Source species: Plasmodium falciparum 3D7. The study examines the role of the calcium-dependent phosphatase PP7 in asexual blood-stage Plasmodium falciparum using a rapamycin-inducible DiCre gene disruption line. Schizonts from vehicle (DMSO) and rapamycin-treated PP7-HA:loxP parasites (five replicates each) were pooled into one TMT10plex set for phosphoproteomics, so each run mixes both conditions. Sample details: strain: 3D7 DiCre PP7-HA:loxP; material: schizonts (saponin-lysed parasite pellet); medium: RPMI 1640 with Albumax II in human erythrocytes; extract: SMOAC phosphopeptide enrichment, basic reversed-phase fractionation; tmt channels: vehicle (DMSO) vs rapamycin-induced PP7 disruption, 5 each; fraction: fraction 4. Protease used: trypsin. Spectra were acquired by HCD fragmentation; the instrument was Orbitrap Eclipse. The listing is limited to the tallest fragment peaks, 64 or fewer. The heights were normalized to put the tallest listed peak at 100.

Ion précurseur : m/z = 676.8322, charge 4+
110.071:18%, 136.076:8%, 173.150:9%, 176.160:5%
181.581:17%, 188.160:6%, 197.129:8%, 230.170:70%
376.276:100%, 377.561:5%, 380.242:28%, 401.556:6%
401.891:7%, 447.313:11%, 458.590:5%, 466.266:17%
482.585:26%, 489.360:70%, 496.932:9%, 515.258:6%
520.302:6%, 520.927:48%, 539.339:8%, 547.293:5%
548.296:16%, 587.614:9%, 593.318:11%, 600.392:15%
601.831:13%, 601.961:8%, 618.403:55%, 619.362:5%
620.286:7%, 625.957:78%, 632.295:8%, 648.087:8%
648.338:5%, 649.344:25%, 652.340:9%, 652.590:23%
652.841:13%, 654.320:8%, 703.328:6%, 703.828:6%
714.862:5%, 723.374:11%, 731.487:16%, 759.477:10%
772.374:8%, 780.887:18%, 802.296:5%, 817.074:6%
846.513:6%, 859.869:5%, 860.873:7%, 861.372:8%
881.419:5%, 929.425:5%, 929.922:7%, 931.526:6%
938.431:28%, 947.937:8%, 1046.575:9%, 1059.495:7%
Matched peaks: y1 +K(tmt) = 376.276 | y2 +L = 489.360 | y3 +E = 618.403 | y4 +I = 731.487 | y5 +D = 846.513 | b3 +(tmt)-GK(tmt)D = 759.477 | b3^2 = 380.242 | b5 +GD = 931.526 | b5^2 = 466.266 | b7^2 +RD = 601.831 | b7^3 = 401.556 | b9^2 +QD = 723.374 | b9^3 = 482.585 | b10^2 +D = 780.887 | b10^3 = 520.927 | y3-H2O = 600.392 | y7-H3PO4 = 1046.575 | b7-NH3^2 = 593.318 | b9-NH3^2 = 714.862 | b10-NH3^2 = 772.374 | b13-H3PO4^2 = 938.431 | b15-H3PO4^2 = 1059.495 | parent-H3PO4^4 = 652.340 | intact tag = 230.170 | b7^3+i = 401.891 | parent-H3PO4^4+i = 652.590 | parent-H3PO4^4+2i = 652.841
Peptide matches:
1. (tmt)-GK(tmt)DGDRDQDDMS(ph)DIELK(tmt) 0.99
PTMs: a TMT 6/10/11-plex tag on the N-terminus, a TMT 6/10/11-plex tag on K2, phosphorylation on S12 and a TMT 6/10/11-plex tag on K17
Chemical formula: C100[13C]12H186N26[15N]3O43PS
Precursor mass error: -1.3 ppm
Matched intensity: 63%